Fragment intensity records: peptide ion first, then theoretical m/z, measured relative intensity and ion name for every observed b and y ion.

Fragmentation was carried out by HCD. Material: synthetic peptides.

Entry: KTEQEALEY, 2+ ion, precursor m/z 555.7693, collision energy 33
```text
* 182.081 -> 999 y1
* 230.150 -> 20 b2
* 244.129 -> 20 b4^2+
* 308.650 -> 60 b5^2+
* 311.124 -> 60 y2
* 344.169 -> 30 b6^2+
* 359.193 -> 30 b3
* 424.208 -> 20 y3
* 487.251 -> 60 b4
* 616.294 -> 220 b5
* 624.288 -> 20 y5
* 687.331 -> 559 b6
* 800.415 -> 549 b7
* 929.457 -> 290 b8
```

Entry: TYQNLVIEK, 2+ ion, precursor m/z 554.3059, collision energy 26
```text
* 147.113 -> 80 y1
* 265.118 -> 350 b2
* 276.155 -> 120 y2
* 389.239 -> 210 y3
* 393.177 -> 50 b3
* 422.250 -> 100 y7^2+
* 488.308 -> 140 y4
* 503.782 -> 140 y8^2+
* 507.220 -> 30 b4
* 601.392 -> 90 y5
* 620.304 -> 40 b5
* 715.435 -> 400 y6
* 719.372 -> 30 b6
* 832.456 -> 10 b7
* 843.493 -> 999 y7
* 1006.557 -> 40 y8
```

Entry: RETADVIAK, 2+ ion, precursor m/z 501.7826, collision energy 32
```text
* 147.113 -> 330 y1
* 218.150 -> 549 y2
* 286.151 -> 10 b2
* 331.234 -> 70 y3
* 336.669 -> 20 b6^2+
* 393.211 -> 20 b7^2+
* 430.302 -> 110 y4
* 573.263 -> 779 b5
* 672.331 -> 999 b6
* 785.415 -> 559 b7
* 856.452 -> 320 b8
```

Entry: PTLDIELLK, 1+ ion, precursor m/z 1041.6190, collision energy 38
```text
* 147.113 -> 70 y1
* 199.108 -> 270 b2
* 260.197 -> 100 y2
* 312.192 -> 70 b3
* 373.281 -> 70 y3
* 427.219 -> 999 b4
* 502.324 -> 60 y4
* 540.303 -> 90 b5
* 669.345 -> 110 b6
```